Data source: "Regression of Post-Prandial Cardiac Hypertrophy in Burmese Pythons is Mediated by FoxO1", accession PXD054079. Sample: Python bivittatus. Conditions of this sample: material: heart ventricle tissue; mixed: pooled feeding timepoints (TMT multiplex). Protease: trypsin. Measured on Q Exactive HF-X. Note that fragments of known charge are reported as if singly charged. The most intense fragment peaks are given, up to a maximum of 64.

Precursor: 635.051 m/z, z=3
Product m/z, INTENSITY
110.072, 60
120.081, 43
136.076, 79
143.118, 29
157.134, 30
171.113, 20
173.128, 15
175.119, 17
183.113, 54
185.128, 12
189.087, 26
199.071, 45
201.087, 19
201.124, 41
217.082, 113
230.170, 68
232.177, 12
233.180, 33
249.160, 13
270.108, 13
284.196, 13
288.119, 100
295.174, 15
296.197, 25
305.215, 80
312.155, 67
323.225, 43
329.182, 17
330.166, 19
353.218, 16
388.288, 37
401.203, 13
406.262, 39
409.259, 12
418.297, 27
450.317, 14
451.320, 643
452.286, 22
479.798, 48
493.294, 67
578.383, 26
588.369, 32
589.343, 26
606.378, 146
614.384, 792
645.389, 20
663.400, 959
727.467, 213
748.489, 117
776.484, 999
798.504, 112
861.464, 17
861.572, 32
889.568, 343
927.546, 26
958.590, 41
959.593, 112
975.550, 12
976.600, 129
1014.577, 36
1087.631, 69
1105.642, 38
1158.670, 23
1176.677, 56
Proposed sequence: [TMTpro]-TSIGILSEALYK[TMTpro] 0.99
Modified residues: a TMTpro tag on the N-terminus and a TMTpro tag on K12; Elemental formula: C75[13C]14H149N15[15N]4O25; Monoisotopic mass: 1902.1323 Da; Protein's organism: Python bivittatus; Residues the ladder does not order: none
Fragment annotation: 776.484 b_5, 663.400 b_4, 614.384 y_2, 451.320 y_1, 889.568 b_6, 727.467 y_3, 606.378 b_3, 976.600 b_7, 748.489 a_5, 217.082 internal SE, 798.504 y_4, 288.119 internal SEA, 305.215 whole tag, 136.076 Imm-Y, 1087.631 b_8-H2O, 493.294 b_2, 312.155 internal LSE-H2O, 1176.677 b_9, 183.113 internal SI-H2O, 199.071 internal SE-H2O, 201.124 internal SI, 958.590 b_7-H2O, 406.262 b_1, 1105.642 b_8, 1014.577 y_6, 588.369 b_3-H2O, 861.572 a_6, 157.134 internal AL-CO, 143.118 internal IG-CO, 578.383 a_3, 189.087 internal SE-CO, 927.546 y_5, 1158.670 b_9-H2O, 645.389 b_4-H2O, 171.113 internal IG, 201.087 internal EA, 330.166 internal LSE, 173.128 internal SI-CO, 401.203 internal LSEA, 284.196 internal IGI, 270.108 internal SEA-H2O, 185.128 internal AL